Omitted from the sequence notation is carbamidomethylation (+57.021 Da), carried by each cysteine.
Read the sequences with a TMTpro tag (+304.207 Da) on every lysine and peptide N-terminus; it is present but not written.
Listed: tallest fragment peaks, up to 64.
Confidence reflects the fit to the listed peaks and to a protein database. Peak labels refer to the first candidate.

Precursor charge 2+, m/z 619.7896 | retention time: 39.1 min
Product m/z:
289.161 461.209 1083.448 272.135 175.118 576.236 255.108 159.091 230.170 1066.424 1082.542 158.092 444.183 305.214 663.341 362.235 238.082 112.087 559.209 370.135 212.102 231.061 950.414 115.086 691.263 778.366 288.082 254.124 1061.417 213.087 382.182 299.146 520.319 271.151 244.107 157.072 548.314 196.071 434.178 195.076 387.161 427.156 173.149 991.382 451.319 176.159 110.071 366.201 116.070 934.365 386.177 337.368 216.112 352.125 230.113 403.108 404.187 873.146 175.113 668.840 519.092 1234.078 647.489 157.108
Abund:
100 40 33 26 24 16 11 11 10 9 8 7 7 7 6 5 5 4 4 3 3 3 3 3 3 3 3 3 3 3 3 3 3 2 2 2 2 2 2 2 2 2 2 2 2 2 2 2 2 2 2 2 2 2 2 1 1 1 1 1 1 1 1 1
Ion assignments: 175.118 y1, 289.161 y2, 404.187 y3, 461.209 y4, 576.236 y5, 691.263 y6, 362.235 b1, 548.314 b2, 663.341 b3, 778.366 b4, 950.414 b6, 157.108 y1-H2O, 158.092 y1-NH3, 271.151 y2-H2O, 272.135 y2-NH3, 386.177 y3-H2O, 387.161 y3-NH3, 444.183 y4-NH3, 559.209 y5-NH3, 520.319 a2, 231.061 int(DD), 288.082 int(DDG), 403.108 int(DDGD), 112.087 R-NH3 immonium, 159.091 W immonium, 305.214 cleaved tag
Call: GWDDGDNR
Estimated probability: 0.99
Other possibilities: none in contention
Modifications: only the fixed ones
Mass error: -0.1 ppm
Intensity explained: 67%
Bond coverage: 7 of 7
Source protein: Testis-expressed protein 264 homolog (Tex264, E9Q137)
Protein positions: 250-257
Species: Mus musculus
Precursor neutral mass: 1237.565 Da

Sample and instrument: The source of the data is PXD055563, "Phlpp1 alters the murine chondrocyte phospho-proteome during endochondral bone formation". Sample: Mus musculus. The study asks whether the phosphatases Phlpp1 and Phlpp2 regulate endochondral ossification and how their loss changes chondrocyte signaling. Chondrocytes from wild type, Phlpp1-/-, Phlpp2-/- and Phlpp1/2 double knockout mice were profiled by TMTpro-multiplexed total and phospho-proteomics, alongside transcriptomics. Experimental condition: material: chondrocytes; extract: total protein (unenriched); fraction: 01. Enzyme: trypsin. Acquisition instrument: Orbitrap Fusion Lumos.